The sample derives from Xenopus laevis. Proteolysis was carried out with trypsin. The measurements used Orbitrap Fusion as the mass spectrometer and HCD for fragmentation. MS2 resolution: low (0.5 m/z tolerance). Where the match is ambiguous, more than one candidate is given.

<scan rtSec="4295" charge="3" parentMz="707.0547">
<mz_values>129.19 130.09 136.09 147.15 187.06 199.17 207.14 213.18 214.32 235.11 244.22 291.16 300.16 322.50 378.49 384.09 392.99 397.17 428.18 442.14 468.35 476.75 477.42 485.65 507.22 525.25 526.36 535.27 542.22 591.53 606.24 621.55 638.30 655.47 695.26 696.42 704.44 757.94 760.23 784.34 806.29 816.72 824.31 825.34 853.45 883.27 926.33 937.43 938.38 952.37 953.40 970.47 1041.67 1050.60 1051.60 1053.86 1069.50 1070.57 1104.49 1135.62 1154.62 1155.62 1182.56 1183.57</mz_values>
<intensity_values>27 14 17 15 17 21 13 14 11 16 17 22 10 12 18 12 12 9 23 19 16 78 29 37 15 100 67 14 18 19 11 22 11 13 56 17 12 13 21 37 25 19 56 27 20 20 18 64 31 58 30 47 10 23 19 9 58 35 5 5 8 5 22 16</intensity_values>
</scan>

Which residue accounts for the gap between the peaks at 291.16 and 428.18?
The difference is 137.02, which corresponds to histidine (H), residue mass 137.06.

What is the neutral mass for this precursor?
The neutral mass is 2118.142 Da, from (m/z − 1.00728) × 3.

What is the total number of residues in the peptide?
Residues: 20.

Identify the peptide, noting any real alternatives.
NSDRTPLVSVLLEGLPHSGK (prob. 0.99)

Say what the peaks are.
y5 525.25; y9 937.43; b9-18 952.37; b10 1069.50; y8 824.31; y7 695.26; b9 970.47; b9^2+ 485.65; b7 784.34; b10 iso1 1070.57; y9 iso1 938.38; b9-18 iso1 953.40; y8 iso1 825.34; y4 428.18; y10 1050.60; y3 291.16; b11 1182.56; b8 883.27; y10 iso1 1051.60; b8^2+ 442.14; y2-17 187.06; y7 iso1 696.42; b11 iso1 1183.57; y1 147.15; y5-18 507.22; b10^2+ 535.27; y6 638.30; a11 1154.62

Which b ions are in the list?
b7, b8, b9, b10 and b11.

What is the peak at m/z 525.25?
m/z 525.25 corresponds to y5, i.e. the last 5 residues (PHSGK), charge 1+.